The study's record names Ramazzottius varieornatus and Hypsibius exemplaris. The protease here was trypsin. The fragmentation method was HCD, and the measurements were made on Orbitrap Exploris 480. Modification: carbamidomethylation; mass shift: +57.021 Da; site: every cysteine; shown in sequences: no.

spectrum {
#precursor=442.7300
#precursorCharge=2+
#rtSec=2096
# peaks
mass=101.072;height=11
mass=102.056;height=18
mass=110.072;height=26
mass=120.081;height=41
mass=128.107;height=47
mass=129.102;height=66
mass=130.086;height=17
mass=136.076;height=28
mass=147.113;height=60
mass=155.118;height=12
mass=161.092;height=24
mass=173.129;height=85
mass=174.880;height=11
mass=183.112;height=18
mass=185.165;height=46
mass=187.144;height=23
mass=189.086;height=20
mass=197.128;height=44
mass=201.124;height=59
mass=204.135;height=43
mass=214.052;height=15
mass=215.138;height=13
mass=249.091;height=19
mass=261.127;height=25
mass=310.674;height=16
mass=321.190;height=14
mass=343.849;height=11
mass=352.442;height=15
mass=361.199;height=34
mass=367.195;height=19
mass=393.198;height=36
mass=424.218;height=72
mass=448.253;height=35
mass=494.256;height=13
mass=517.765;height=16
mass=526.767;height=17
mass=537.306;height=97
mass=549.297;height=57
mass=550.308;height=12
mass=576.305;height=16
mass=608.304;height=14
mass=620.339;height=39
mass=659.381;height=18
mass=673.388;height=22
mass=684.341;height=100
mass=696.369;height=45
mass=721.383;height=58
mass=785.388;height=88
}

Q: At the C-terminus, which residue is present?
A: Residue: lysine (K).

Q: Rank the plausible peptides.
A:
1. VTM[Oxidation]LGYGK - 99%

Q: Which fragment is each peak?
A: 129.102 y1-H2O, 130.086 y1-NH3, 136.076 imm. Y, 147.113 y1, 173.129 a2, 183.112 b2-H2O, 201.124 b2, 204.135 y2, 249.091 internal-TM[Oxidation], 261.127 internal-M[Oxidation]L, 361.199 y7-CH4SO++, 367.195 y3, 393.198 y7++, 424.218 y4, 537.306 y5, 620.339 y6-CH4SO, 684.341 y6, 785.388 y7

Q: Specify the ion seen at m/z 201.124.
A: m/z 201.124: b2, the first 2 residues (VT), charge 1+.

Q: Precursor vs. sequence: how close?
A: theoretical_mz=442.7309; error=-2.1 ppm.

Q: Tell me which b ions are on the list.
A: b2.